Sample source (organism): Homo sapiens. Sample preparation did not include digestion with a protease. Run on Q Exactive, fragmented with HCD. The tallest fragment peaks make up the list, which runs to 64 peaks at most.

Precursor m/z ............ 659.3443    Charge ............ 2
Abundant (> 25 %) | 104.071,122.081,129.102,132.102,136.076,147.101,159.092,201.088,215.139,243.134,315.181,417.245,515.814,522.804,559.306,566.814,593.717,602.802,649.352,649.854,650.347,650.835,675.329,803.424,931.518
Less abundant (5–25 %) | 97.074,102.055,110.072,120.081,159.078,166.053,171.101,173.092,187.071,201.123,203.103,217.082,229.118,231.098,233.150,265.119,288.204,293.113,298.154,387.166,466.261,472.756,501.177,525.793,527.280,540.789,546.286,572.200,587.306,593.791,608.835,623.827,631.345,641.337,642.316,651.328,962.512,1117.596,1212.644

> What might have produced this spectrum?
AEWKKEEERL
Assignment confidence: 0.99

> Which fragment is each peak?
{"132.102": "y1", "288.204": "y2", "417.245": "y3", "546.286": "y4", "675.329": "y5", "803.424": "y6", "931.518": "y7", "466.261": "y7^2", "1117.596": "y8", "559.306": "y8^2", "623.827": "y9^2", "201.088": "b2", "387.166": "b3", "593.791": "b9^2", "173.092": "a2", "650.347": "p-H2O^2", "650.835": "p-NH3^2", "102.055": "E immonium", "159.092": "W immonium"}

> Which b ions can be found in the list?
b2, b3 and b9.